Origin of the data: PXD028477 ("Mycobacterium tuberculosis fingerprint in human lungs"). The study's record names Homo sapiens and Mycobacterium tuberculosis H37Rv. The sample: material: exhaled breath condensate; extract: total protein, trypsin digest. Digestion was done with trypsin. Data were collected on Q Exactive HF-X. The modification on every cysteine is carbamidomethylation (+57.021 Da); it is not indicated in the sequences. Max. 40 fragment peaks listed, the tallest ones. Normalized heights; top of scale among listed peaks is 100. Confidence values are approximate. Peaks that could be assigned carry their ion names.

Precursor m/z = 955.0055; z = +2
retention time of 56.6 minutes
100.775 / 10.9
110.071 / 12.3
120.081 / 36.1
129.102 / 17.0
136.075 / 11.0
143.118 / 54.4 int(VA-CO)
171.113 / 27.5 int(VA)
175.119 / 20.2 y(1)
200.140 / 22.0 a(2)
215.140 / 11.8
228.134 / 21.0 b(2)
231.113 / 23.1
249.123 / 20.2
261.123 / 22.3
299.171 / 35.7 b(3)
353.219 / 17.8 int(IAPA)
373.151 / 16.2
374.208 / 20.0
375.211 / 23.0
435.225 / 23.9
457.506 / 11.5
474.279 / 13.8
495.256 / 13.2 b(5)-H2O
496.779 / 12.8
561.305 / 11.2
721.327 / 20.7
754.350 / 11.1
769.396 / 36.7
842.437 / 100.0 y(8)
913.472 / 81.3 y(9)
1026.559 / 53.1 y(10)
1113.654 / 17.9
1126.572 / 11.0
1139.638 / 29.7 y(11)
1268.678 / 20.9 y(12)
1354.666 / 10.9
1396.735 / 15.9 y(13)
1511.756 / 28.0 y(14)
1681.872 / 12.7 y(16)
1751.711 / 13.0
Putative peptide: QVAVDQELIAPAADLAER [0.99]
Mods: none; Chemical formula: C82H137N23O29; Calculated monoisotopic mass: 1907.9953 Da; Error: +0.6 ppm; Bonds covered: 10 of 17; Observed mass: 1907.996 Da